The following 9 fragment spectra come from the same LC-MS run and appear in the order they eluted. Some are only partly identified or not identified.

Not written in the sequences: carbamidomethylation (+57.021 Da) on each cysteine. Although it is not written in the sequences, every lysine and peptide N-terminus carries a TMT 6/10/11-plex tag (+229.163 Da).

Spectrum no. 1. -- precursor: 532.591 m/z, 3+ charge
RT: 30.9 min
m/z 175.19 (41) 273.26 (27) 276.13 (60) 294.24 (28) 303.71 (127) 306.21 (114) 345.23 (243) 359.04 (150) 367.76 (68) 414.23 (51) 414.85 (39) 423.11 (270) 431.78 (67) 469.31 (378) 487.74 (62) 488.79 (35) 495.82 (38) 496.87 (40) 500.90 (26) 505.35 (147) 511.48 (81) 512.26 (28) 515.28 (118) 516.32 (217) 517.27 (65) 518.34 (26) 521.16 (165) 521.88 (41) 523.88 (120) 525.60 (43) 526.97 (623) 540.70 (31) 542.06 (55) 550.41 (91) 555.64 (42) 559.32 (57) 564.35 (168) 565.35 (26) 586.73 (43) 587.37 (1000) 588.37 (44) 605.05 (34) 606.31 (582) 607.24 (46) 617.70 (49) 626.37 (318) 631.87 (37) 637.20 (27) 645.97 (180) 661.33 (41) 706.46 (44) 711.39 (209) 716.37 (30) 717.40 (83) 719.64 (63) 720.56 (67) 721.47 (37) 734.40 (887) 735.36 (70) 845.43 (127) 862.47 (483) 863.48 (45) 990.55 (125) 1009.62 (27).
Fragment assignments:
ion	m/z
y(1)	175.19
y(4)²⁺	303.71
y(2)	306.21
b(1)	345.23
y(3)	469.31
b(7)²⁺	495.82
y(7)²⁺	505.35
b(3)	516.32
b(3) iso1	517.27
prec-H2O³⁺	526.97
a(4)	559.32
b(8)²⁺	564.35
b(4)	587.37
y(4)	606.31
y(4) iso1	607.24
y(10)²⁺	626.37
b(9)²⁺	645.97
b(10)²⁺	711.39
y(5)-NH3 or b(5)-NH3	717.40
y(5) or b(5)	734.40
y(6)-NH3 or b(6)-NH3	845.43
y(6) or b(6)	862.47
b(7)	990.55
y(7)	1009.62
Suggested sequence: N[+0.9840]GNAFQQHYMR [high]
Observed mass: 1594.751 Da
Order taken from the database: G2-N3, F5-Q7

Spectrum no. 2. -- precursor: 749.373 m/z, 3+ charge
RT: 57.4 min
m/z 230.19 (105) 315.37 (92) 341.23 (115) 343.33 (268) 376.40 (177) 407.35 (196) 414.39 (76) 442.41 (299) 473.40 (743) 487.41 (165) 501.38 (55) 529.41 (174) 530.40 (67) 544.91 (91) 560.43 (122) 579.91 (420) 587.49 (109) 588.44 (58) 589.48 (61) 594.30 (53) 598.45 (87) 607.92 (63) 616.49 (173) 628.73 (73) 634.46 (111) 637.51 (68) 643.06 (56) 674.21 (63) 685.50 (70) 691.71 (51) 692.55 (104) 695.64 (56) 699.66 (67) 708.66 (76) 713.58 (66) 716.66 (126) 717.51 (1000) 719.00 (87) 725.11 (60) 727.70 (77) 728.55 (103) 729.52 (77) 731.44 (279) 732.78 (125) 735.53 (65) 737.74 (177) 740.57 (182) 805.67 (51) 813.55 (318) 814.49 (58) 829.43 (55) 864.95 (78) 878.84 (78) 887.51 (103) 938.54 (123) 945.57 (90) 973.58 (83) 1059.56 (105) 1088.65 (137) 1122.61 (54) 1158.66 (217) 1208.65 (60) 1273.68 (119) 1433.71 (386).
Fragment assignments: nothing assigned
Suggested sequence: no confident match
Observed mass: 2245.097 Da

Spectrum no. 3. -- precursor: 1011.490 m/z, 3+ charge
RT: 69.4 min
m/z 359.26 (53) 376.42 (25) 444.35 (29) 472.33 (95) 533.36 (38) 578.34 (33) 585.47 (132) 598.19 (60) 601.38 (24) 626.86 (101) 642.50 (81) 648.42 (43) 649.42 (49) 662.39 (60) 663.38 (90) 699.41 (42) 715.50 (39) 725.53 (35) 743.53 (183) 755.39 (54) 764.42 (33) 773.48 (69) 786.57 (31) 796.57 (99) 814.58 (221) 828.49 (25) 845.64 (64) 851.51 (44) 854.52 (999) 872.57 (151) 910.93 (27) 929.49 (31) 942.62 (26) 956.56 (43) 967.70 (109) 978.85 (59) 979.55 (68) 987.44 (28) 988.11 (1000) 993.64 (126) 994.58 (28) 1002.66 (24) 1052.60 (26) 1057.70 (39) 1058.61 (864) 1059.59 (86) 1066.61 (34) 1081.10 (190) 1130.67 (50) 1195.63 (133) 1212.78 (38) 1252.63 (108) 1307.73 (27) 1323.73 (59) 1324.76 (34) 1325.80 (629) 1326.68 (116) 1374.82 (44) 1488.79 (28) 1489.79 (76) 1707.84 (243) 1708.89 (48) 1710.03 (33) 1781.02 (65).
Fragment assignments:
ion	m/z
y(1)-NH3	359.26
y(1)	376.42
y(10)²⁺	626.86
y(4)	649.42
y(11)²⁺	662.39
b(12)²⁺	663.38
y(5)	764.42
b(6)	773.48
y(15)-H2O²⁺	845.64
y(6)	851.51
y(15)²⁺	854.52
b(7)	872.57
b(8)	929.49
y(18)²⁺	988.11
y(7)-H2O	993.64
b(20)-H2O²⁺	1002.66
y(19)²⁺	1052.60
b(9)	1058.61
b(9) iso1	1059.59
y(20)²⁺	1081.10
y(21)²⁺	1130.67
y(9)	1195.63
b(11)	1212.78
y(10)	1252.63
b(12)-H2O	1307.73
b(12)	1325.80
b(12) iso1	1326.68
y(15)	1707.84
y(15) iso1	1708.89
b(17)	1781.02
Suggested sequence: GTEAGQVGEPGIPTGEAGPSCSS[+27.9949]ASDK [medium] / GTEAGQVGEPGIPTGEAGPSCS[+27.9949]SASDK [very low]
Same sequence; the site is what is uncertain.
Observed mass: 3031.448 Da

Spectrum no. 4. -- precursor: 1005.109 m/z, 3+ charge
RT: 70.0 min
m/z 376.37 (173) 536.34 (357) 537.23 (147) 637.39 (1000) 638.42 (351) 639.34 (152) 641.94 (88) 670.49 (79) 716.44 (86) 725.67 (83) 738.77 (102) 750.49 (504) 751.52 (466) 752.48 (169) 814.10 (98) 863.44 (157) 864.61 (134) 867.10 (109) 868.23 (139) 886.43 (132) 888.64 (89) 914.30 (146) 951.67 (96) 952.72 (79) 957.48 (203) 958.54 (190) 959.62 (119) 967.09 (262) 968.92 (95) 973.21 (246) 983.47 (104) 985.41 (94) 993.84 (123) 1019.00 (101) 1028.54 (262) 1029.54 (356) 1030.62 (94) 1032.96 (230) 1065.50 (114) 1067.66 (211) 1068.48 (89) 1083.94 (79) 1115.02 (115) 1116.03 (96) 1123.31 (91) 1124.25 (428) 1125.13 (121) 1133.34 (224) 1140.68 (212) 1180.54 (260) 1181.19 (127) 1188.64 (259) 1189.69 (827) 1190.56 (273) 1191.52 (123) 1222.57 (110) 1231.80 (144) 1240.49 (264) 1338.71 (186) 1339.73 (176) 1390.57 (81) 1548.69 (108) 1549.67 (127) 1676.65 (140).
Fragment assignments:
ion	m/z
y(1)	376.37
y(2)	536.34
y(2) iso1	537.23
y(3)	637.39
y(3) iso1	638.42
b(13)-H3PO4²⁺	725.67
b(12)²⁺	738.77
y(4)	750.49
y(5)	863.44
b(15)²⁺	867.10
b(6)	886.43
b(7)	957.48
b(18)-H3PO4²⁺	983.47
y(16)²⁺	993.84
b(8)	1028.54
b(20)-H3PO4²⁺	1083.94
b(9)	1188.64
y(10)	1338.71
y(10) iso1	1339.73
Suggested sequence: GGS[+79.9663]CSQAACSNSAQGSDESLITCK [low] / GGSCS[+79.9663]QAACSNSAQGSDESLITCK [very low]
Same sequence; the site is what is uncertain.
Observed mass: 3012.305 Da

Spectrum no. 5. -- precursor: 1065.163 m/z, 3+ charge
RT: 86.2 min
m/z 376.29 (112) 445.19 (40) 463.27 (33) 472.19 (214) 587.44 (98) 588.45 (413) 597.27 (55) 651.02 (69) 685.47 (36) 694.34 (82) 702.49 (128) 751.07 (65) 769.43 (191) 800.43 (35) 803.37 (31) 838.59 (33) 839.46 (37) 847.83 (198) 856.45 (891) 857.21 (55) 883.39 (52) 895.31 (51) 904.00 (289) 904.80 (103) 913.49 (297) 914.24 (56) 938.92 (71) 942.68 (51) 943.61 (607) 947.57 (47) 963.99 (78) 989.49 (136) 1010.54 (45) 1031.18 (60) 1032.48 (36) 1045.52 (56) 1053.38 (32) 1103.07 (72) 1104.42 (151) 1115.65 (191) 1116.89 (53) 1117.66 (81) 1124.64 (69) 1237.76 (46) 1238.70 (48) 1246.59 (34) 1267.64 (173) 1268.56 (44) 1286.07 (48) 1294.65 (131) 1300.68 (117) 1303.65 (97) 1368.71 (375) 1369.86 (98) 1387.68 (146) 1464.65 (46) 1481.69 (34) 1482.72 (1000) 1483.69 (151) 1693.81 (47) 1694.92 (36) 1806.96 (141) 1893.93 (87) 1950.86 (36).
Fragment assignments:
ion	m/z
y(1)	376.29
b(3)	587.44
y(3)	588.45
y(11)²⁺	651.02
y(12)²⁺	694.34
y(4)	702.49
y(13)²⁺	751.07
b(5)	803.37
b(12)-H2O²⁺	838.59
b(12)²⁺ or y(15)-H2O²⁺	847.83
y(15)²⁺	856.45
b(13)²⁺	904.00
y(16)²⁺	913.49
y(7)	943.61
b(14)²⁺	947.57
y(17)²⁺	963.99
b(6)	989.49
b(16)-H2O²⁺	1031.18
y(18)²⁺	1045.52
y(19)²⁺	1103.07
b(7)	1104.42
y(9)	1115.65
b(8)	1267.64
b(8) iso1	1268.56
b(22)-H2O²⁺	1294.65
y(11)	1300.68
b(22)²⁺	1303.65
b(9)	1368.71
b(9) iso1	1369.86
y(12)	1387.68
b(10)-H2O	1464.65
b(10)	1482.72
b(10) iso1	1483.69
b(12)	1693.81
b(13)	1806.96
b(14)	1893.93
b(15)	1950.86
Suggested sequence: NDQDTWDYTNPNLSGQGDPGSNPN[+0.9840]K [fairly high]
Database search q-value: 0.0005
Observed mass: 3192.467 Da
Order taken from the database: N1-Q3, D4-T5, P11-N12, G17-D18, P19-S21, P23-N24

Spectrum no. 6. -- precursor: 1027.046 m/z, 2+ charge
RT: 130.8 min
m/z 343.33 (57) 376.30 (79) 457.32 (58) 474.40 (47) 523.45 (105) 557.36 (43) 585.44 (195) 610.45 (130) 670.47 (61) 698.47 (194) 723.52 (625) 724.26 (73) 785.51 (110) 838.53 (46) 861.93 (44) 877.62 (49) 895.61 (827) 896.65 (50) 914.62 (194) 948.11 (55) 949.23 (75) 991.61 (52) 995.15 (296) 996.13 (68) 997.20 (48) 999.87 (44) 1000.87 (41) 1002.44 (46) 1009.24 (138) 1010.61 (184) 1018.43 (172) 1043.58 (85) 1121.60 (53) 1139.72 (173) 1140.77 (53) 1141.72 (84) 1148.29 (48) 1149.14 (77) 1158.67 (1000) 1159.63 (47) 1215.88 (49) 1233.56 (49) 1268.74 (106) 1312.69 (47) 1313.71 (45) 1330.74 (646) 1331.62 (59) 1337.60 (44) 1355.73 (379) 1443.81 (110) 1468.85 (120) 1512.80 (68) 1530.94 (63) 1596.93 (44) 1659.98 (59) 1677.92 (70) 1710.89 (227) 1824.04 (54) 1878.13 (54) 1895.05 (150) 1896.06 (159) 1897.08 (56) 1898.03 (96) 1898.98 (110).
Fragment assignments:
ion	m/z
b(1)	343.33
y(1)	376.30
b(2)	457.32
y(2)	523.45
a(3)	557.36
b(3)	585.44
y(3)	610.45
a(4)	670.47
b(4)	698.47
y(4)	723.52
b(5)	785.51
y(5)	838.53
y(6)-H2O	877.62
y(6)	895.61
b(6)	914.62
y(7)	1010.61
prec-H2O²⁺	1018.43
b(7)	1043.58
y(8)-H2O	1121.60
y(8)	1139.72
b(8)-NH3	1141.72
b(8)	1158.67
b(8) iso1	1159.63
b(9)	1215.88
y(9)	1268.74
b(10)-H2O	1312.69
b(10)	1330.74
b(10) iso1	1331.62
y(10)	1355.73
b(11)	1443.81
y(11)	1468.85
b(12)-H2O	1512.80
b(12)	1530.94
y(12)	1596.93
b(13)-H2O	1659.98
b(13)	1677.92
y(13)	1710.89
Suggested sequence: INQLSEEN[+0.9840]GDLSFK [high]
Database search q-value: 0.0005
Observed mass: 2052.077 Da
Order taken from the database: none

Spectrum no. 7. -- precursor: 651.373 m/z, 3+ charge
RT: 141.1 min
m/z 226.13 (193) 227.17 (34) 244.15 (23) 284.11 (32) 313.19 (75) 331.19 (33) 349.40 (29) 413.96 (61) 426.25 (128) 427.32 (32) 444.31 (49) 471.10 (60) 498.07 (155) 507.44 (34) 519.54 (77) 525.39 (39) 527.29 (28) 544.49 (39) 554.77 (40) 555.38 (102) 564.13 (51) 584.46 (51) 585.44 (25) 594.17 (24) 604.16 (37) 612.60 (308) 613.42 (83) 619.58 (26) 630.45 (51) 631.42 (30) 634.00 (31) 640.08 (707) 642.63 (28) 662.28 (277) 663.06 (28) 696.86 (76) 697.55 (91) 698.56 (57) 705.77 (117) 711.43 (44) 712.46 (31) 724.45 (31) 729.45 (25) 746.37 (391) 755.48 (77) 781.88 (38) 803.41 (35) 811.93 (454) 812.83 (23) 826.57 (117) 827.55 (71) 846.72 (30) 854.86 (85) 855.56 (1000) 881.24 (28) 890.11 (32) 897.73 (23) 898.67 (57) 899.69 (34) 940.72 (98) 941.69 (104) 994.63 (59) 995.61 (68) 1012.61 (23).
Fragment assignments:
ion	m/z
y(2)-H2O	226.13
y(2)	244.15
y(3)-H2O	313.19
y(3)	331.19
y(4)-H2O	426.25
y(4)	444.31
y(10)-H2O²⁺	498.07
y(5)-H2O	525.39
b(4)	584.46
b(4) iso1	585.44
b(10)²⁺	612.60
y(6)	630.45
b(11)²⁺	662.28
b(5)	697.55
b(12)²⁺	705.77
y(7)	729.45
b(13)-H2O²⁺	746.37
b(14)²⁺	811.93
b(6) or y(16)²⁺	826.57
b(15)²⁺	854.86
b(7)	940.72
y(10)	1012.61
Suggested sequence: AIVAIENPADVSVISS[-18.0106]R [medium]
Observed mass: 1951.097 Da

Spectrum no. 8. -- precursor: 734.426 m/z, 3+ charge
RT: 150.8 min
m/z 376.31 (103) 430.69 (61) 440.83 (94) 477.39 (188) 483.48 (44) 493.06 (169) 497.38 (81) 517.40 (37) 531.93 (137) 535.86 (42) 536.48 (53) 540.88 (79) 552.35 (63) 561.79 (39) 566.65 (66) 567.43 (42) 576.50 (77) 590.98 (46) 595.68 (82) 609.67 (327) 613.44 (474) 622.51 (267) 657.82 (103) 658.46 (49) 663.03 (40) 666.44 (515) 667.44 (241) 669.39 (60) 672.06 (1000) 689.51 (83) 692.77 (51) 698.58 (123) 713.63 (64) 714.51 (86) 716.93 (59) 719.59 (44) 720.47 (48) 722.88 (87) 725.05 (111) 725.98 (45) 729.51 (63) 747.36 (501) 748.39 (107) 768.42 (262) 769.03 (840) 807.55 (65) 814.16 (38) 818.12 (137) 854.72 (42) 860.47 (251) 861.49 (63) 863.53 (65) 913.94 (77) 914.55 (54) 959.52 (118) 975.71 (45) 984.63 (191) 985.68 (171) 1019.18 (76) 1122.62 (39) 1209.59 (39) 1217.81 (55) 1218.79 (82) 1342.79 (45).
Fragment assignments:
ion	m/z
y(10)²⁺	493.06
b(8)²⁺	535.86
b(9)²⁺	609.67
b(10)²⁺	657.82
b(4)	666.44
b(4) iso1	667.44
y(7)	729.51
y(15)²⁺	768.42
y(16)²⁺	818.12
b(6)	860.47
b(6) iso1	861.49
y(10)	984.63
b(9)	1217.81
Suggested sequence: LSHVPPPLFPSAPATLASR[+14.0157] [medium]
Observed mass: 2200.256 Da

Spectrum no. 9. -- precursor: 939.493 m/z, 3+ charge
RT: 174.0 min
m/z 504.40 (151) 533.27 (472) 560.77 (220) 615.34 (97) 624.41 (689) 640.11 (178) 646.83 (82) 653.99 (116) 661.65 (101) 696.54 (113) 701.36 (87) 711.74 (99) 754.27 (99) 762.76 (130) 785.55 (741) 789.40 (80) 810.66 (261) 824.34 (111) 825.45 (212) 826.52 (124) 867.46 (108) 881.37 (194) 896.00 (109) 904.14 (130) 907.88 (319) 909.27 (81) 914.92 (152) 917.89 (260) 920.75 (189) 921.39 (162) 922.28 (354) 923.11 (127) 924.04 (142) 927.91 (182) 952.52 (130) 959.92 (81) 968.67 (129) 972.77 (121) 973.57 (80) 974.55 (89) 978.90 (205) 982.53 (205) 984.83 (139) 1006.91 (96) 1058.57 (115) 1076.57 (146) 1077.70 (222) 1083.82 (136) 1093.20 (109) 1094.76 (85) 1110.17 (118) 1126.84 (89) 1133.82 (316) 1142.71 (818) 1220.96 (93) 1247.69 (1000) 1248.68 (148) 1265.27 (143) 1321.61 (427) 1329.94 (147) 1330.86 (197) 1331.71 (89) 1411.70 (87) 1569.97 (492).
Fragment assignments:
ion	m/z
y(5)	533.27
y(12)²⁺	624.41
y(6)	696.54
b(15)²⁺	785.55
y(16)²⁺	789.40
y(7)	810.66
b(7)	825.45
b(7) iso1	826.52
y(8)	881.37
y(9)	952.52
b(19)²⁺	968.67
b(22)-H2O²⁺	1133.82
b(22)²⁺	1142.71
y(12)	1247.69
y(12) iso1	1248.68
b(26)²⁺	1321.61
b(13)	1411.70
b(15)	1569.97
Suggested sequence: TPAALAALSLTGS[+27.9949]GTPPTAANYPSSSR [very low] / TPAALAALS[+27.9949]LTGSGTPPTAANYPSSSR [very low] / TPAALAALSLT[+27.9949]GSGTPPTAANYPSSSR [very low]
Same sequence; the site is what is uncertain.
Observed mass: 2815.457 Da

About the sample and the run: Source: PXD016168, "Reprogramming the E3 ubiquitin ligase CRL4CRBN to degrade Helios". The sample was prepared from Homo sapiens. enzyme=trypsin. Fragment spectra were generated by CID and measured on Orbitrap Fusion Lumos. The fragment scans are low resolution (about ±0.5 m/z).